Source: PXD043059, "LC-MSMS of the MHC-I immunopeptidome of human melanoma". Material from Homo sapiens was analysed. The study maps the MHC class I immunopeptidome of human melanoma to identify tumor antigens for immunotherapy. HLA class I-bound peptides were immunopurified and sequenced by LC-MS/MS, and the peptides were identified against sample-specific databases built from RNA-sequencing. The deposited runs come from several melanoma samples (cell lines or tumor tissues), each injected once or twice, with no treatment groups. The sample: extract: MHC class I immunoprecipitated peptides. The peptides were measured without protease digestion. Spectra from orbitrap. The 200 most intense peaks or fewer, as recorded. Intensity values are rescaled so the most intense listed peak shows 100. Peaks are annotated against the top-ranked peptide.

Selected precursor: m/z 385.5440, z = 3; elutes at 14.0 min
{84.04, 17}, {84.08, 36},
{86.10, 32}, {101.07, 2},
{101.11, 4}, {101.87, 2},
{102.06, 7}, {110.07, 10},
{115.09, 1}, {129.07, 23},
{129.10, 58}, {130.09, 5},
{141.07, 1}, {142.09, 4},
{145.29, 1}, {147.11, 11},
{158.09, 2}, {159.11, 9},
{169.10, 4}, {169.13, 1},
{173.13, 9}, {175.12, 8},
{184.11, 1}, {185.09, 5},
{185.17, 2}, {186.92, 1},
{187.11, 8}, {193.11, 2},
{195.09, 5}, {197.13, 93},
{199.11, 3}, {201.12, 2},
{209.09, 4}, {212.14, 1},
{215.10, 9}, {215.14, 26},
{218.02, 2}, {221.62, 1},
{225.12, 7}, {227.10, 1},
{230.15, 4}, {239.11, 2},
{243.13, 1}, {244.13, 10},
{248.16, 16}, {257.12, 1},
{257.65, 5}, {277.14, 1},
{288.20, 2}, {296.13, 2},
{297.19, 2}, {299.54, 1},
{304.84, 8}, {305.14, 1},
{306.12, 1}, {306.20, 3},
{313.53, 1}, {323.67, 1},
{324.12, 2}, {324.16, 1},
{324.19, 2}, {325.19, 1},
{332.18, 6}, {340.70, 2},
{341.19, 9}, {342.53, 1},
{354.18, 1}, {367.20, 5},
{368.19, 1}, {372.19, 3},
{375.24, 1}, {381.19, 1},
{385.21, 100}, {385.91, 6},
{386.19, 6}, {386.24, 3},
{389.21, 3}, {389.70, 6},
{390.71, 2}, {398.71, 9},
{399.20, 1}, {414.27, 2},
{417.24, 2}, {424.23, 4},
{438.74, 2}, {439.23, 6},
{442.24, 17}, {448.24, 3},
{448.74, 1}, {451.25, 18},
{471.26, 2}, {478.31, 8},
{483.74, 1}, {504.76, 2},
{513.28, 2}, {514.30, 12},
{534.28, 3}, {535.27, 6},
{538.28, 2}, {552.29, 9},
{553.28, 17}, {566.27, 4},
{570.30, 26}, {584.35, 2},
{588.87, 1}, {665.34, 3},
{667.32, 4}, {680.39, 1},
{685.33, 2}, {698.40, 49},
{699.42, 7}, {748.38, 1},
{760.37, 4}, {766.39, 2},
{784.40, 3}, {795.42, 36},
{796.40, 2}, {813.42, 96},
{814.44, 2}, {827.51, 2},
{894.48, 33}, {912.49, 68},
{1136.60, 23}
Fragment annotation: 147.11: y1, 248.16: y2, 193.11: y3^2, 442.24: y4, 221.62: y4^2, 570.30: y5, 698.40: y6, 813.42: y7, 912.49: y8, 304.84: y8^3, 342.53: y9^3, 243.13: b2, 504.76: b9^2, 129.10: y1-H2O, 130.09: y1-NH3, 230.15: y2-H2O, 367.20: y3-H2O, 368.19: y3-NH3, 184.11: y3-H2O^2, 424.23: y4-H2O, 552.29: y5-H2O, 553.28: y5-NH3, 277.14: y5-NH3^2, 680.39: y6-H2O, 340.70: y6-H2O^2, 341.19: y6-NH3^2, 795.42: y7-H2O, 796.40: y7-NH3, 398.71: y7-NH3^2, 894.48: y8-H2O, 448.24: y8-NH3^2, 225.12: b2-H2O, 324.19: b3-H2O, 102.06: a1, 215.14: a2, 187.11: internal-VD-CO, 195.09: internal-GH, 215.10: internal-VD, 239.11: internal-HT, 244.13: internal-DK, 372.19: internal-DKQ, 451.25: internal-KQGH, 84.04: immonium E-H2O, 84.08: immonium K-NH3, 86.10: immonium L/I, 101.07: immonium Q, 101.11: immonium K, 110.07: immonium H, 399.20: y7-NH3^2 13C, 448.74: y8-NH3^2 13C
Ranking: {"EIVDKQGHTK": "99%"}
Elemental formula: C49H83N15O17
Calculated monoisotopic mass: 1153.6091 Da
Bond coverage: 9 of 9
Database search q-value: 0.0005
Order not fixed by the main ion series: none